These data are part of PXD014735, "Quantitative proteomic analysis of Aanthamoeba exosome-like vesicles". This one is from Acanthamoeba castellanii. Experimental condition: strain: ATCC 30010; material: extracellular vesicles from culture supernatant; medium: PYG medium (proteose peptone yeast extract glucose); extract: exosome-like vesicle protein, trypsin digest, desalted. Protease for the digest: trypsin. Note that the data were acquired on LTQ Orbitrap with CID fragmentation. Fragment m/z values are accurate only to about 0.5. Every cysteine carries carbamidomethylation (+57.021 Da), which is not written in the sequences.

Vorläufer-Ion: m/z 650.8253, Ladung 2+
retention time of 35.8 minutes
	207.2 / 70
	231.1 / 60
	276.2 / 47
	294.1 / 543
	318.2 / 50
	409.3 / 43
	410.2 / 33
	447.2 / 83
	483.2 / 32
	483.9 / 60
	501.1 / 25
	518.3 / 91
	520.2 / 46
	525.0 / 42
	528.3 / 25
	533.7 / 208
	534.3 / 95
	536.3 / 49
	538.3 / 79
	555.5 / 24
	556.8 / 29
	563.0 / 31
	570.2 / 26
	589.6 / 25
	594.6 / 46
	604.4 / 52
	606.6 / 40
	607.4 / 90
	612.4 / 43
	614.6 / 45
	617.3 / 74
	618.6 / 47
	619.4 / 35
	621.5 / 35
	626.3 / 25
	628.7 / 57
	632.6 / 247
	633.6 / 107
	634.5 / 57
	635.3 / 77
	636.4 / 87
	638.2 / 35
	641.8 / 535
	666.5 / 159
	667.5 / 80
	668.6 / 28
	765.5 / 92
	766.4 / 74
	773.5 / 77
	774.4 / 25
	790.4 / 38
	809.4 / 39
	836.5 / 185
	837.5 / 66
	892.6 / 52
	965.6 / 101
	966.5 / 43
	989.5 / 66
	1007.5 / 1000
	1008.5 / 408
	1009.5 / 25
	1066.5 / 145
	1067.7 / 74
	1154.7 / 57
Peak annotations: [(207.2, "a2"), (276.2, "y2-18"), (294.1, "y2"), (318.2, "b3-18"), (409.3, "y3"), (447.2, "b4-18"), (483.2, "y8^2+"), (518.3, "b5-18"), (520.2, "y4-18"), (533.7, "y9^2+"), (536.3, "b5"), (538.3, "y4"), (607.4, "y10^2+"), (617.3, "b6-18"), (635.3, "b6"), (641.8, "p-18^2+"), (666.5, "y5"), (667.5, "y5 iso1"), (765.5, "y6"), (836.5, "y7"), (837.5, "y7 iso1"), (892.6, "b8"), (965.6, "y8"), (966.5, "y8 iso1"), (989.5, "b9-18"), (1007.5, "b9"), (1008.5, "b9 iso1"), (1066.5, "y9"), (1067.7, "y9 iso1")]
Proposed sequence: SFTEAVKEDFK (confidence 0.99)
Modified residues: none
Formula: C59H89N13O20
Precursor error: +1.0 ppm
Explained intensity: 72%
Cleavages seen: 9 of 10
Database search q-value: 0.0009
Protein: Beta-ureidopropionase (ACA1_295740, L8HLD9)
Protein positions: 352-362
Organism: Acanthamoeba castellanii
Precursor neutral mass: 1299.636 Da
Stretches of unproven order: F10-K11